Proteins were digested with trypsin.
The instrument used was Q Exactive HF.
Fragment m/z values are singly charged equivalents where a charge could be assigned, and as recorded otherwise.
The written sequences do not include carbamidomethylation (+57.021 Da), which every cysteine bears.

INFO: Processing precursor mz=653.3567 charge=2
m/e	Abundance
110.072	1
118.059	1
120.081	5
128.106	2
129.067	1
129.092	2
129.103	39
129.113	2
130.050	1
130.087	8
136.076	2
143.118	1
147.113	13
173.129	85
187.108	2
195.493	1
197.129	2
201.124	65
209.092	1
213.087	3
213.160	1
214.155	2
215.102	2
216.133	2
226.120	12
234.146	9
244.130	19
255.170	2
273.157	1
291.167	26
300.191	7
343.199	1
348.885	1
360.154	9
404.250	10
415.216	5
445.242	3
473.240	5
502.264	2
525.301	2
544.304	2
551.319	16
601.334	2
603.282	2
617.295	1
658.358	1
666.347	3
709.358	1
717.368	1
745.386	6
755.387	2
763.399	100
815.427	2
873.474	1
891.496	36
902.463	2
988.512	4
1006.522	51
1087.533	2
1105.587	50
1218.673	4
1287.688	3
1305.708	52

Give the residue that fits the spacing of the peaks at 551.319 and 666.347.
Measured gap 115.028 versus residue mass 115.027: a match to aspartate (D).

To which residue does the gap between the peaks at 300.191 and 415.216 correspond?
The spacing of 115.025 matches aspartate (D), whose residue mass is 115.027.

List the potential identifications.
{"SLVDKPDFIGSK": "confident"}

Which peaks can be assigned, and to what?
{"y7": 763.399, "a2": 173.129, "b2": 201.124, "precursor": 1305.708, "y9": 1006.522, "y10": 1105.587, "y1-H2O": 129.103, "y8": 891.496, "y3": 291.167, "DK internal": 244.130, "y5": 551.319, "y1": 147.113, "y4": 404.250, "PDF internal": 360.154, "y2": 234.146, "y1-NH3": 130.087, "b3": 300.191, "y7-H2O": 745.386, "immonium F": 120.081, "PDFI internal": 473.240, "b4": 415.216, "y11": 1218.673, "y9-H2O": 988.512, "y6": 666.347, "PD internal": 213.087, "VD internal": 215.102, "y2-H2O": 216.133, "b7": 755.387, "VD-CO internal": 187.108, "b8": 902.463, "b5-H2O": 525.301, "VDK internal": 343.199, "PDFIGS internal": 617.295, "LV internal": 213.160, "y3-H2O": 273.157}

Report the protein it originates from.
Phosphoglucomutase (BJF96_g7742, A0A2J8FEV0), residues 443 to 454.

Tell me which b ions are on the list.
b2, b3, b4, b7 and b8.